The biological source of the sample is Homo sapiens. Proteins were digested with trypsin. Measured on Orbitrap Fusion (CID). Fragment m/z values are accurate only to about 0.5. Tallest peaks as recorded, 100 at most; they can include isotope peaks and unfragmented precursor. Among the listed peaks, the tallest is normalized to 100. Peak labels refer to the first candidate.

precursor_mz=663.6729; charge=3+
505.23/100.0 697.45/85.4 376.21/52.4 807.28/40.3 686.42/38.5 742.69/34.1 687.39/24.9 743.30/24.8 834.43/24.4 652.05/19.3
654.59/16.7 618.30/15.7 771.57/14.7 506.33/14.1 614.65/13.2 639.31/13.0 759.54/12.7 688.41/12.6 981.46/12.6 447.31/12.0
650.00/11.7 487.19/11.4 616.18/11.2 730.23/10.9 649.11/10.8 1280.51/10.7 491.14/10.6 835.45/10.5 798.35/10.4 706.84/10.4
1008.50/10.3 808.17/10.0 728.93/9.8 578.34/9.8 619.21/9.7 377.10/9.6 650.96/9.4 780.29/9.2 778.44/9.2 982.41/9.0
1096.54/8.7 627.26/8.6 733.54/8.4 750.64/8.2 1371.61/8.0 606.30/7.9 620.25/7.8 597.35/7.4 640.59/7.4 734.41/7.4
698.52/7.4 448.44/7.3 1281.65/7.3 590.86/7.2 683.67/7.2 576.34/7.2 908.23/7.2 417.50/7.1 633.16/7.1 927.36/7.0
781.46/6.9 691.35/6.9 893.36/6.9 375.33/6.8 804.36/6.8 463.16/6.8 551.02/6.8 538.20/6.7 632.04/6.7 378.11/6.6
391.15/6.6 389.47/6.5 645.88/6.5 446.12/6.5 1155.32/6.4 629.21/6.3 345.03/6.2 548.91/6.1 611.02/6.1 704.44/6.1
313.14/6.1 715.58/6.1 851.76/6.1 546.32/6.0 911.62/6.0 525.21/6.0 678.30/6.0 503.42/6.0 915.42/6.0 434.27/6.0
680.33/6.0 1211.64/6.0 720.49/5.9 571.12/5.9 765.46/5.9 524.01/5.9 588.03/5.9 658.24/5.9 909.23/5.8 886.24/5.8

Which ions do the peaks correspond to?
y1 (376.21); y1+i (377.10); b2 (446.12); y5^2 (447.31); y2-18 (487.19); b7^2 (491.14); y2 (505.23); y2+i (506.33); y7^2 (578.34); b9^2 (606.30); b4 (616.18); y3 (618.30); y8^2 (652.05); b10^2 (686.42); b11^2 (742.69); y4 (778.44); b12-18^2 (798.35); b12^2 (807.28); b6 (834.43); b6+i (835.45); y5 (893.36); b7 (981.46); b7+i (982.41); y6 (1008.50); b8 (1096.54); b9 (1211.64); b10 (1371.61)

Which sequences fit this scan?
(tmt)-DTGLAFFDDC(cam)IEK(tmt)
Chance of being right: 0.99

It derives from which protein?
DENN domain-containing protein 4C (DENND4C, Q5VZ89), residues 639 to 651.

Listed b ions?
b2, b4, b6, b7, b8, b9, b10, b11 and b12.

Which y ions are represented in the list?
y1, y2, y3, y4, y5, y6, y7 and y8.